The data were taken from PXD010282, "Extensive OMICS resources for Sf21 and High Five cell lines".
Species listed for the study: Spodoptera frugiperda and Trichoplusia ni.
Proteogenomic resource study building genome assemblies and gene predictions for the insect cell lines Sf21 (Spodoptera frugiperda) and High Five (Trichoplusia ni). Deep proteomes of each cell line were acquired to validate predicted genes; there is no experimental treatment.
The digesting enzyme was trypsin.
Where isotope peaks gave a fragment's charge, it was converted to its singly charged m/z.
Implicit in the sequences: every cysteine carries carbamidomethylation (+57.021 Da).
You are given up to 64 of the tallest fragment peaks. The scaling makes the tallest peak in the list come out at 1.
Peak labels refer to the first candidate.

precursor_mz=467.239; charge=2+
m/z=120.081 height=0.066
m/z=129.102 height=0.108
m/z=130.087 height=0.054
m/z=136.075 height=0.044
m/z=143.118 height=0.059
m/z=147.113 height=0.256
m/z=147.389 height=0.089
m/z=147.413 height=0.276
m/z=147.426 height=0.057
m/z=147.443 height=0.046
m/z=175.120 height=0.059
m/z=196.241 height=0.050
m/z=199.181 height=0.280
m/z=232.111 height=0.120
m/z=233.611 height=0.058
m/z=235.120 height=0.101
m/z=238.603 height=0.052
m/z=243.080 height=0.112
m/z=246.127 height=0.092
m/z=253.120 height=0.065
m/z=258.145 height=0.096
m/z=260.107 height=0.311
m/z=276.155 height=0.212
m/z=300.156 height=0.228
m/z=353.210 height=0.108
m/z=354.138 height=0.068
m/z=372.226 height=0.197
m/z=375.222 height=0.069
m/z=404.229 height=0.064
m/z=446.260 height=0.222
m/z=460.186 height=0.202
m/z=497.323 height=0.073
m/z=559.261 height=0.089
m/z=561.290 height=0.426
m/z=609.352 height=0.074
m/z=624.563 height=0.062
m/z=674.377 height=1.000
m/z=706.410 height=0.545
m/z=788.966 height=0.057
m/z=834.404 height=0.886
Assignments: 129.10: y1-H2O, 130.09: y1-NH3, 147.11: y1, 232.11: a2, 258.15: y2-H2O, 260.11: b2, 276.16: y2, 300.16: internal IDA, 375.22: y3, 446.26: y4, 460.19: internal CIDA, 559.26: b5, 561.29: y5, 674.38: y6, 834.40: y7
ID: VCIDAVEK (99%)
Elemental formula: C39H68N10O14S
Intensity explained: 61%
From protein: Conserved oligomeric Golgi complex subunit 4 (LOC113501375, A0A7E5WCD6)
Organism: Trichoplusia ni
Order not shown by the fragments: none